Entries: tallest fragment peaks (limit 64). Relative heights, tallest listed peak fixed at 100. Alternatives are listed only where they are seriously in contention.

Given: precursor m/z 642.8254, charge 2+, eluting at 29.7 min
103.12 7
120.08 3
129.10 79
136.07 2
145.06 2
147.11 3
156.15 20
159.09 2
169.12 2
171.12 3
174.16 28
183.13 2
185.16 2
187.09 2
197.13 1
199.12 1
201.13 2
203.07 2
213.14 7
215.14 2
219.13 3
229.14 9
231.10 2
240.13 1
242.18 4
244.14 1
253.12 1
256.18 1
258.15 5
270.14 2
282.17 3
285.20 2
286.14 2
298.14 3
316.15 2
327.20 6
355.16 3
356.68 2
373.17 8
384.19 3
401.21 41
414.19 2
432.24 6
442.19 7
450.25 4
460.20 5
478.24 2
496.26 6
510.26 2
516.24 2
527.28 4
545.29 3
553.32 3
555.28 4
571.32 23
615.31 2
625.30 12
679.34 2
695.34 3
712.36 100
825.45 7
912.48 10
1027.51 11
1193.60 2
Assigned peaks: y6 (712.36), y3 (401.21), y9 (1027.51), y8 (912.48), b4 (373.17), b5-H2O (442.19), y7 (825.45), b3 (258.15), b5 (460.20), b6-H2O (555.28), y6-NH3 (695.34), b4-H2O (355.16), internal LDS-H2O (298.14), y3-NH3 (384.19), internal SI (201.13), internal LDS (316.15), y6(2+) (356.68), b2 (145.06), internal GLD (286.14), y5 (615.31), internal DS (203.07), b3-H2O (240.13), internal PV (197.13)
Best candidate: SGLDSIPVDPER, probability 99%
Modifications: none | Precursor mass error: +0.4 ppm | Cleavages seen: 7 of 11 | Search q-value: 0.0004 | Neutral mass: 1283.636 Da

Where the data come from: The digestion used trypsin.